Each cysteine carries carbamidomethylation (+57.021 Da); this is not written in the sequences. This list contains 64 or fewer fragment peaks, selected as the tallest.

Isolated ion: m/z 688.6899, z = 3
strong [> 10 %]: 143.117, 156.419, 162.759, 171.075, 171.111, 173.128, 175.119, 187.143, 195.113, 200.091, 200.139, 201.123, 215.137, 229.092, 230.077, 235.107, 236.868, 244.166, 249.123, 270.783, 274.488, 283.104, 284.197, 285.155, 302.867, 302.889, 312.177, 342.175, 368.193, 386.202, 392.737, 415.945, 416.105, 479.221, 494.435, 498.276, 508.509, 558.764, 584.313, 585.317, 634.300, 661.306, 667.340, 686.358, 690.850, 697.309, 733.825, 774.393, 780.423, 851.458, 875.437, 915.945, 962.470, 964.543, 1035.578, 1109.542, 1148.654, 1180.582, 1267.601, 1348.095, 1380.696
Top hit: LGNTQGIISAFSTIM[Dioxidation]SVHR
Assignment confidence: 90%
Close rivals: none in contention
PTMs: dioxidation on M15 | Formula: C88H146N26O29S | Monoisotopic mass: 2063.0470 Da | Precursor mass error: +0.4 ppm | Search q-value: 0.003 | Organism: Mus musculus
Interpreted peaks:
* 143.117 = a_2
* 171.111 = b_2
* 173.128 = IS-CO internal
* 175.119 = y_1
* 187.143 = TI-CO internal
* 201.123 = IS internal
* 215.137 = TI internal
* 235.107 = FS internal
* 284.197 = GII internal
* 285.155 = b_3
* 312.177 = y_2
* 368.193 = b_4-H2O
* 386.202 = b_4
* 498.276 = y_4
* 634.300 = y_11^2
* 661.306 = y_5
* 667.340 = b_7-NH3
* 690.850 = y_12^2
* 774.393 = y_6
* 780.423 = b_8-NH3
* 875.437 = y_7
* 962.470 = y_8
* 1109.542 = y_9
* 1180.582 = y_10
* 1267.601 = y_11
* 1380.696 = y_12

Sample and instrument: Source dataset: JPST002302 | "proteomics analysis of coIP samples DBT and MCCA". The sample derives from Mus musculus. Conditions of this sample: genotype: wild type; treatment: anti-MCCA antibody pull-down. Protein cleavage by trypsin. Note that the data were acquired on Q Exactive with HCD fragmentation.